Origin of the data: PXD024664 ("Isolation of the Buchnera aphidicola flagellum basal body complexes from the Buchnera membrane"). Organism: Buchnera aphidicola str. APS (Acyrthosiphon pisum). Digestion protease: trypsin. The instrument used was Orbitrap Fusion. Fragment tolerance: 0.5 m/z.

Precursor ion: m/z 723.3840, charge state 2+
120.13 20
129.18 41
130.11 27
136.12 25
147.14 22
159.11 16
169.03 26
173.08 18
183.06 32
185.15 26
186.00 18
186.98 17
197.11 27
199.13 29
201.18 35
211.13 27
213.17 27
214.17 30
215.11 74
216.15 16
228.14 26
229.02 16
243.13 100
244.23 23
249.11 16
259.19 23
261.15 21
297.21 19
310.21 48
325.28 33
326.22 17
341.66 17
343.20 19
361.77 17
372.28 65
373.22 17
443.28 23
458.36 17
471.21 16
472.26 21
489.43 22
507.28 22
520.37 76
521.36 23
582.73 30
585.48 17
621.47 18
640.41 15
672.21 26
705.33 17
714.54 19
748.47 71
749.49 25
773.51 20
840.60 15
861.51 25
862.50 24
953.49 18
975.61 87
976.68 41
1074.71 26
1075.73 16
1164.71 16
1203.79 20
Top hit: LEEVNINNPLYK
Probability: 0.99
Formula: C65H104N16O21
Explained intensity: 49%
Bonds covered: 8 of 11
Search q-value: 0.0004
Protein match: Bifunctional aspartokinase/homoserine dehydrogenase (thrA, P57290)
Residues: 760-771
Residues whose order the peaks leave open: L1-E2, P9-L10
Fragment assignments:
y1-H2O: 129.18
immonium Y: 136.12
y1: 147.14
a2: 215.11
b2: 243.13
y2: 310.21
b3: 372.28
b3 isotope: 373.22
a4: 443.28
b4: 471.21
y4: 520.37
y4 isotope: 521.36
b5: 585.48
prec-H2O++: 714.54
y6: 748.47
y6 isotope: 749.49
y7: 861.51
y8: 975.61
y8 isotope: 976.68
y9: 1074.71
y9 isotope: 1075.73
y10: 1203.79